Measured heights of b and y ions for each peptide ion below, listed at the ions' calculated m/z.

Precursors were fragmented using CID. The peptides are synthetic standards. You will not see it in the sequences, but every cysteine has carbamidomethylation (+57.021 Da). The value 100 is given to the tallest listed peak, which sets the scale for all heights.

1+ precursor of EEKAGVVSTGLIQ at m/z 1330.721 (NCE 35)
373.245 -- 1 (y3)
387.187 -- 1 (b3)
430.266 -- 1 (y4)
458.225 -- 2 (b4)
515.246 -- 1 (b5)
531.314 -- 1 (y5)
614.314 -- 8 (b6)
618.346 -- 2 (y6)
713.383 -- 17 (b7)
717.414 -- 6 (y7)
800.415 -- 6 (b8)
816.483 -- 1 (y8)
873.504 -- 5 (y9)
901.463 -- 8 (b9)
944.541 -- 4 (y10)
958.484 -- 4 (b10)
1071.568 -- 31 (b11)
1072.636 -- 22 (y11)
1184.652 -- 100 (b12)
1201.679 -- 14 (y12)

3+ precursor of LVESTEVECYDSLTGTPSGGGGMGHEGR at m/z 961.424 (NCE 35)
342.202 -- 5 (b3)
343.656 -- 1 (y6(2+))
361.183 -- 1 (y3)
372.166 -- 1 (y7(2+))
400.677 -- 1 (y8(2+))
429.188 -- 4 (y9(2+))
429.234 -- 4 (b4)
457.698 -- 3 (y10(2+))
498.242 -- 3 (y4)
501.215 -- 2 (y11(2+))
530.282 -- 3 (b5)
549.741 -- 48 (y12(2+))
555.263 -- 5 (y5)
600.265 -- 6 (y13(2+))
628.775 -- 19 (y14(2+))
659.325 -- 9 (b6)
686.304 -- 1 (y6)
735.841 -- 2 (y16(2+))
743.325 -- 2 (y7)
758.393 -- 10 (b7)
779.357 -- 17 (y17(2+))
800.347 -- 2 (y8)
836.871 -- 17 (y18(2+))
857.368 -- 2 (y9)
887.436 -- 7 (b8)
914.390 -- 4 (y10)
918.402 -- 15 (y19(2+))
1001.422 -- 4 (y11)
1047.466 -- 3 (b9)
1062.939 -- 100 (y21(2+))
1098.474 -- 16 (y12)
1199.522 -- 1 (y13)
1210.530 -- 3 (b10)
1256.544 -- 2 (y14)
1325.557 -- 3 (b11)
1326.065 -- 3 (b26(2+))
1357.591 -- 2 (y15)
1412.589 -- 1 (b12)
1525.673 -- 3 (b13)
1557.707 -- 2 (y17)
1626.720 -- 2 (b14)
1672.734 -- 1 (y18)
1784.789 -- 4 (b16)
1968.874 -- 1 (b18)

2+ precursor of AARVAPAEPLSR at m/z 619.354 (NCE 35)
175.119 -- 1 (y1)
262.151 -- 1 (y2)
299.183 -- 10 (b3)
319.193 -- 1 (b7(2+))
375.235 -- 1 (y3)
383.714 -- 1 (b8(2+))
385.214 -- 1 (y7(2+))
398.251 -- 4 (b4)
432.240 -- 3 (b9(2+))
469.288 -- 9 (b5)
470.267 -- 2 (y9(2+))
472.288 -- 86 (y4)
488.782 -- 1 (b10(2+))
532.298 -- 2 (b11(2+))
548.317 -- 6 (y10(2+))
566.341 -- 3 (b6)
583.836 -- 4 (y11(2+))
601.330 -- 12 (y5)
637.378 -- 8 (b7)
672.367 -- 2 (y6)
766.421 -- 100 (b8)
769.420 -- 38 (y7)
840.457 -- 25 (y8)
863.473 -- 1 (b9)
939.526 -- 25 (y9)
976.557 -- 9 (b10)
1063.589 -- 12 (b11)

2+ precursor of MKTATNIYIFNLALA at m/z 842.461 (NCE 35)
260.143 -- 1 (b2)
274.176 -- 2 (y3)
361.190 -- 1 (b3)
387.260 -- 1 (y4)
432.228 -- 2 (b4)
462.236 -- 1 (b8(2+))
501.303 -- 8 (y5)
518.778 -- 1 (b9(2+))
533.275 -- 3 (b5)
592.313 -- 1 (b10(2+))
647.318 -- 8 (b6)
648.372 -- 19 (y6)
649.334 -- 12 (b11(2+))
705.876 -- 18 (b12(2+))
741.395 -- 89 (b13(2+))
760.402 -- 45 (b7)
761.456 -- 26 (y7)
776.940 -- 10 (y14(2+))
797.937 -- 100 (b14(2+))
923.466 -- 22 (b8)
924.519 -- 31 (y8)
1036.550 -- 45 (b9)
1037.603 -- 28 (y9)
1151.646 -- 3 (y10)
1183.618 -- 17 (b10)
1252.694 -- 2 (y11)
1297.661 -- 6 (b11)
1323.731 -- 1 (y12)
1410.745 -- 11 (b12)
1424.778 -- 2 (y13)
1481.782 -- 14 (b13)
1552.873 -- 1 (y14)

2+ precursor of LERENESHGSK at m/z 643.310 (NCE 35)
234.145 -- 10 (y2)
243.134 -- 1 (b2)
258.132 -- 1 (y5(2+))
291.166 -- 31 (y3)
321.664 -- 2 (b5(2+))
379.675 -- 1 (y7(2+))
399.235 -- 7 (b3)
428.225 -- 20 (y4)
429.701 -- 6 (b7(2+))
444.196 -- 1 (y8(2+))
498.231 -- 23 (b8(2+))
515.257 -- 43 (y5)
522.247 -- 51 (y9(2+))
526.741 -- 46 (b9(2+))
528.278 -- 16 (b4)
570.257 -- 100 (b10(2+))
586.768 -- 9 (y10(2+))
758.343 -- 4 (y7)
771.363 -- 73 (b6)
858.395 -- 36 (b7)
887.385 -- 9 (y8)
995.454 -- 85 (b8)
1043.486 -- 1 (y9)
1052.476 -- 17 (b9)
1139.508 -- 6 (b10)
1172.529 -- 1 (y10)

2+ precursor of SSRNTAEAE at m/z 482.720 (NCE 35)
148.060 -- 21 (y1)
175.071 -- 1 (b2)
219.098 -- 42 (y2)
223.111 -- 1 (b4(2+))
309.154 -- 1 (b6(2+))
331.172 -- 5 (b3)
348.140 -- 10 (y3)
373.675 -- 10 (b7(2+))
409.194 -- 64 (b8(2+))
419.177 -- 7 (y4)
439.204 -- 14 (y8(2+))
445.215 -- 8 (b4)
520.225 -- 1 (y5)
546.263 -- 8 (b5)
617.300 -- 30 (b6)
634.268 -- 5 (y6)
746.343 -- 100 (b7)
790.369 -- 3 (y7)
817.380 -- 69 (b8)
877.401 -- 1 (y8)

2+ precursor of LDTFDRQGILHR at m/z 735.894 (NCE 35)
229.118 -- 1 (b2)
312.178 -- 1 (y2)
330.166 -- 1 (b3)
362.217 -- 1 (y6(2+))
425.262 -- 2 (y3)
438.714 -- 1 (b7(2+))
440.267 -- 33 (y7(2+))
467.225 -- 1 (b8(2+))
477.234 -- 1 (b4)
497.781 -- 1 (y8(2+))
523.767 -- 1 (b9(2+))
538.346 -- 1 (y4)
571.315 -- 1 (y9(2+))
580.309 -- 1 (b10(2+))
592.261 -- 5 (b5)
595.367 -- 3 (y5)
621.839 -- 100 (y10(2+))
648.838 -- 2 (b11(2+))
679.352 -- 2 (y11(2+))
723.426 -- 4 (y6)
748.362 -- 1 (b6)
876.421 -- 1 (b7)
879.527 -- 1 (y7)
933.442 -- 1 (b8)
994.554 -- 1 (y8)
1046.526 -- 2 (b9)
1141.623 -- 1 (y9)
1159.611 -- 4 (b10)
1296.670 -- 9 (b11)
1357.697 -- 1 (y11)

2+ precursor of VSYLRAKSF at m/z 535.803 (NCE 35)
166.086 -- 7 (y1)
187.108 -- 8 (b2)
253.118 -- 33 (y2)
310.182 -- 1 (b5(2+))
350.171 -- 4 (b3)
361.221 -- 1 (y6(2+))
381.213 -- 4 (y3)
409.748 -- 16 (b7(2+))
442.753 -- 61 (y7(2+))
452.250 -- 8 (y4)
453.264 -- 100 (b8(2+))
463.255 -- 5 (b4)
486.269 -- 69 (y8(2+))
608.352 -- 18 (y5)
619.356 -- 12 (b5)
690.393 -- 8 (b6)
721.436 -- 25 (y6)
818.488 -- 86 (b7)
884.499 -- 32 (y7)
905.520 -- 3 (b8)
971.531 -- 12 (y8)

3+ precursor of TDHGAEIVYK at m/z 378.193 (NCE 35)
147.113 -- 5 (y1)
155.592 -- 1 (y2(2+))
177.574 -- 1 (b3(2+))
205.126 -- 10 (y3(2+))
206.085 -- 3 (b4(2+))
217.082 -- 1 (b2)
241.603 -- 7 (b5(2+))
261.668 -- 28 (y4(2+))
306.125 -- 19 (b6(2+))
310.176 -- 43 (y2)
326.189 -- 2 (y5(2+))
354.141 -- 4 (b3)
361.708 -- 2 (y6(2+))
390.219 -- 1 (y7(2+))
409.245 -- 100 (y3)
411.162 -- 3 (b4)
412.201 -- 9 (b8(2+))
458.748 -- 5 (y8(2+))
482.199 -- 10 (b5)
516.261 -- 16 (y9(2+))
522.329 -- 44 (y4)
611.242 -- 43 (b6)
651.371 -- 4 (y5)
722.408 -- 1 (y6)
724.326 -- 14 (b7)
779.430 -- 1 (y7)
823.394 -- 2 (b8)

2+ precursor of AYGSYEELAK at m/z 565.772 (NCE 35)
218.150 -- 2 (y2)
235.108 -- 20 (b2)
292.129 -- 4 (b3)
295.163 -- 1 (y5(2+))
331.234 -- 1 (y3)
376.695 -- 1 (y6(2+))
379.161 -- 4 (b4)
448.722 -- 2 (y8(2+))
460.277 -- 4 (y4)
530.253 -- 7 (y9(2+))
542.225 -- 4 (b5)
589.319 -- 8 (y5)
671.267 -- 2 (b6)
752.383 -- 17 (y6)
800.310 -- 1 (b7)
839.415 -- 10 (y7)
896.436 -- 100 (y8)
913.394 -- 4 (b8)
984.431 -- 6 (b9)
1059.499 -- 1 (y9)

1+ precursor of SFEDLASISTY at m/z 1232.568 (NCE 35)
364.150 -- 2 (b3)
370.161 -- 1 (y3)
479.177 -- 10 (b4)
483.245 -- 1 (y4)
570.277 -- 5 (y5)
592.261 -- 13 (b5)
641.314 -- 8 (y6)
663.298 -- 47 (b6)
750.330 -- 38 (b7)
754.398 -- 5 (y7)
863.415 -- 100 (b8)
869.425 -- 4 (y8)
950.447 -- 34 (b9)
998.468 -- 12 (y9)
1051.494 -- 30 (b10)
1145.536 -- 1 (y10)

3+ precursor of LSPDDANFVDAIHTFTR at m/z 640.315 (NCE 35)
201.123 -- 3 (b2)
212.121 -- 1 (y3(2+))
276.167 -- 1 (y2)
298.176 -- 1 (b3)
331.174 -- 1 (y5(2+))
413.203 -- 1 (b4)
423.235 -- 1 (y3)
524.283 -- 2 (y4)
528.230 -- 1 (b5)
530.283 -- 1 (y9(2+))
599.267 -- 1 (b6)
661.342 -- 4 (y5)
696.357 -- 5 (y12(2+))
698.331 -- 1 (b13(2+))
713.310 -- 1 (b7)
748.854 -- 1 (b14(2+))
753.870 -- 5 (y13(2+))
774.426 -- 1 (y6)
811.384 -- 5 (y14(2+))
822.389 -- 1 (b15(2+))
845.463 -- 1 (y7)
859.910 -- 100 (y15(2+))
860.378 -- 100 (b8)
872.912 -- 1 (b16(2+))
903.426 -- 6 (y16(2+))
959.447 -- 1 (b9)
960.490 -- 1 (y8)
1059.558 -- 1 (y9)
1074.474 -- 1 (b10)
1145.511 -- 1 (b11)
1206.627 -- 1 (y10)
1258.595 -- 1 (b12)
1391.707 -- 1 (y12)
1506.734 -- 1 (y13)